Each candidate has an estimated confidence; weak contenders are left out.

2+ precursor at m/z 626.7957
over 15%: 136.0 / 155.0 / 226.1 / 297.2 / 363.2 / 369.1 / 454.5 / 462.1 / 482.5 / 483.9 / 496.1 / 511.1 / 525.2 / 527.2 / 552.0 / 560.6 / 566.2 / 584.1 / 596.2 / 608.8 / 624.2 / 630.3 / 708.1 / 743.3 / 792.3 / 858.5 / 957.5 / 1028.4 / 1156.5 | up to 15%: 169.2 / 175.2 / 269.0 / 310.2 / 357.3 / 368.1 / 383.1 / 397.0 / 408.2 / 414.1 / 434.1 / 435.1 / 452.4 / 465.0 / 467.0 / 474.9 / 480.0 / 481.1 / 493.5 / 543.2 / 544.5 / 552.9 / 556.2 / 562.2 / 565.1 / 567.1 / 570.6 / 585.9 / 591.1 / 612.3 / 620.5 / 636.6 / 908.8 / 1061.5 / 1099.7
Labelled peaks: 363.2 [y(3) +SEK], 630.3 [y(5) +PK(ac)], 743.3 [y(6) +L], 858.5 [y(7) +D], 612.3 [y(5)-H2O], 169.2 [b(2)-H3PO4], 297.2 [b(3)-H3PO4], 525.2 [b(5)-H3PO4], 792.3 [b(7)-H3PO4]
Assignment: (ac)-GS(ph)KDLPK(ac)SEK
Reliability: less likely, 30%
Competing matches: (ac)-GS(ph)KDLPKSEK(ac) [less likely, 30%]; GS(ph)K(ac)DLPK(ac)SEK [less likely, 20%]; GS(ph)K(ac)DLPKSEK(ac) [less likely, 20%]

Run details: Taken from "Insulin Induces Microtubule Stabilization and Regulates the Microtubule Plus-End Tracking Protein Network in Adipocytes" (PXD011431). Species listed for the study: Rattus norvegicus and Mus musculus. Fragment tolerance: 0.5 m/z.